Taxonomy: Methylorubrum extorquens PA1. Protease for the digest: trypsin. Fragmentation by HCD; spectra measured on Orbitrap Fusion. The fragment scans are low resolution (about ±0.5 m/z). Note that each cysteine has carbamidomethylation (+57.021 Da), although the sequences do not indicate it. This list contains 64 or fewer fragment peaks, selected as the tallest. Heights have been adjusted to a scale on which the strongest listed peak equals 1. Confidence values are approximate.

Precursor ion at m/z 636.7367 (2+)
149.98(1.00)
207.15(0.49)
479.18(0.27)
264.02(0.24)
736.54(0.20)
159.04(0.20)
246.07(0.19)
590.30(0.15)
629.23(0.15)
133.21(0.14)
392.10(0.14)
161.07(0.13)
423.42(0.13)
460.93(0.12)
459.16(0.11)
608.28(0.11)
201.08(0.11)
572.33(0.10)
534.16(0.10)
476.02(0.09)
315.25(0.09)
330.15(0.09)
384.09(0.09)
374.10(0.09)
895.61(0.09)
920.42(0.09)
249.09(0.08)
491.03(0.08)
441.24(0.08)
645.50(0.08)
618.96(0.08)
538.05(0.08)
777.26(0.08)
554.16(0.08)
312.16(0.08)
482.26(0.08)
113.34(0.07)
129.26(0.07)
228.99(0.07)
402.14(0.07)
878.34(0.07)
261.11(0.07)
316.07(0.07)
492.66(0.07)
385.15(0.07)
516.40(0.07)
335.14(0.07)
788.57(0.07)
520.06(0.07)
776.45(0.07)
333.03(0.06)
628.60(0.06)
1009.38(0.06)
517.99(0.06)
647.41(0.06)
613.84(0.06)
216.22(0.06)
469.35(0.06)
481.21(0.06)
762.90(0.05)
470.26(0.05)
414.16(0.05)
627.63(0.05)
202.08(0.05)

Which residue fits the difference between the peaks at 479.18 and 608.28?
Between the peaks lies a gap of 129.10, matching glutamate (E), for which the residue mass is 129.04.

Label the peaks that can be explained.
149.98: y1 +M; 207.15: y2 +G; 264.02: y3 +G; 335.14: y4 +A; 392.10: y5 +G; 479.18: y6 +S; 608.28: y7 +E; 246.07: b2 +MN; 333.03: b3 +S; 534.16: b6 +GSG; 374.10: y5-18; 590.30: y7-18; 228.99: b2-17; 459.16: b5-18; 777.26: b8-17

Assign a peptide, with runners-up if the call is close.
MNSGSGMESGAGGM
Confidence in the match: 99%

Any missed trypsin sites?
Missed cleavages: none.